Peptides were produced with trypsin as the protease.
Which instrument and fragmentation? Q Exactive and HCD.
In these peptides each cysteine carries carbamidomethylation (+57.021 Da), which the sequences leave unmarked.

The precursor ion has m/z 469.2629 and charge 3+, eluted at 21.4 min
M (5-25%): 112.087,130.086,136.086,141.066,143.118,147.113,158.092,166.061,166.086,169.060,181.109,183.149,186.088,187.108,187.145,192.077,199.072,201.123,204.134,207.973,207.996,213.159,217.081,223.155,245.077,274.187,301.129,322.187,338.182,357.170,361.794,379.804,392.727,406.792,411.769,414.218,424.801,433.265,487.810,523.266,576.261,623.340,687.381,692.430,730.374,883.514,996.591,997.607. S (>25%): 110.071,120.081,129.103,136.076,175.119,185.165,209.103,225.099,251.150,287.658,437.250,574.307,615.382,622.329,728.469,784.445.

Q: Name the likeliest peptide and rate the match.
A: {"GQSHLVPIHYVR": 0.99}

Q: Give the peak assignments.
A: {"110.07": "imm H", "112.09": "imm R-NH3", "136.08": "imm Y", "158.09": "a(2)", "169.06": "b(2)-NH3", "175.12": "y(1)", "186.09": "b(2)", "274.19": "y(2)", "287.66": "y(4)²⁺", "338.18": "int(SHL)", "392.73": "y(6)²⁺", "437.25": "y(3)", "523.27": "b(5)", "574.31": "y(4)", "622.33": "b(6)", "784.45": "y(6)", "883.51": "y(7)", "996.59": "y(8)"}

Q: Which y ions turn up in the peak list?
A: y1, y2, y3, y4, y6, y7 and y8.